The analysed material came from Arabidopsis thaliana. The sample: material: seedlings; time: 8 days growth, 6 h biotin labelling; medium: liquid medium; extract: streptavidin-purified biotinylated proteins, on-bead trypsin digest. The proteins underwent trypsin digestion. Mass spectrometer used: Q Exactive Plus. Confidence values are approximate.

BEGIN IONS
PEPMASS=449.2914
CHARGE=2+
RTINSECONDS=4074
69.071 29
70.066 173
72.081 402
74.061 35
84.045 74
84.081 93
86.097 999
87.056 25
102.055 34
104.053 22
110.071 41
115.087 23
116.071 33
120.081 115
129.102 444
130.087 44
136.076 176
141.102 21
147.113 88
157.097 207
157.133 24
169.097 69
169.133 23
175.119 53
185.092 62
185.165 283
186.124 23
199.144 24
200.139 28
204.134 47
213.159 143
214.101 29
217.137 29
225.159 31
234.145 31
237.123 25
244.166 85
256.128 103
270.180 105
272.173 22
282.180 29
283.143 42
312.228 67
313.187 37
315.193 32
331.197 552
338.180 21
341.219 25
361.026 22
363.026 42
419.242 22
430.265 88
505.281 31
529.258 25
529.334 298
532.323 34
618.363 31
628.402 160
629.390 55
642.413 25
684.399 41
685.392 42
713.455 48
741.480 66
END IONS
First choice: GVIVVVPSK
Posterior probability: 99%
Modifications: none; Formula: C42H76N10O11; Neutral mass: 896.568 Da; Order taken from the database: G1-V2
Annotated peaks: 147.11 -> y1+, 234.15 -> y2+, 331.20 -> y3+, 430.27 -> y4+, 529.33 -> y5+, 628.40 -> y6+, 741.48 -> y7+, 157.10 -> b2+, 270.18 -> b3+, 130.09 -> y1-NH3+, 313.19 -> y3-H2O+, 129.10 -> a2+, 185.09 -> internal-PS, 185.17 -> internal-VI-CO, 199.14 -> internal-VV, 213.16 -> internal-VI, 312.23 -> internal-VIV, 70.07 -> immonium P, 72.08 -> immonium V, 84.08 -> immonium K-NH3, 86.10 -> immonium L/I